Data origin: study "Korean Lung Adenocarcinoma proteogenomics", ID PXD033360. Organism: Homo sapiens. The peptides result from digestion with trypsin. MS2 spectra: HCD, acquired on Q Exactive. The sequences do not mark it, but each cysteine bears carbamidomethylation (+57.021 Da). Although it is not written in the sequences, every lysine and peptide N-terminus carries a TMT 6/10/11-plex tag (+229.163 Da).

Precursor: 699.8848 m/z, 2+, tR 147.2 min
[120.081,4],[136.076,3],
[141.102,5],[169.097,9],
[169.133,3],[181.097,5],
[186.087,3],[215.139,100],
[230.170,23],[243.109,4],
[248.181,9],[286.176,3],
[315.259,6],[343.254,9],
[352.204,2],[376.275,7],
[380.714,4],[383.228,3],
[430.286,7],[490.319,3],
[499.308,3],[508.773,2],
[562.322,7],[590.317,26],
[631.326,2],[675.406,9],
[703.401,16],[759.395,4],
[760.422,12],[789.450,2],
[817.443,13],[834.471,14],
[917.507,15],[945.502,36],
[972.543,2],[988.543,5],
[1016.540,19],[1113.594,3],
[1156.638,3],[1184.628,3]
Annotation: 141.10 int(AP-28); 169.10 int(AP); 186.09 int(GQ); 215.14 y2; 230.17 tag ion; 243.11 int(GGQ); 286.18 y3; 315.26 a1; 343.25 b1; 383.23 y4; 430.29 b2; 562.32 a3; 590.32 b3; 675.41 a4; 703.40 b4; 760.42 b5; 789.45 a6; 817.44 b6; 917.51 a7; 945.50 b7; 988.54 a8; 1016.54 b8; 1113.59 b9; 1156.64 a10; 1184.63 b10
Potential peptides:
1. LSCIGGQAPAPV (confidence 99%)
Molecular formula: C58[13C]4H104N15[15N]O18S
Error: +0.8 ppm
Share of listed intensity explained: 83%
Bond coverage: 10 of 11
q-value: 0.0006
Neutral mass: 1397.755 Da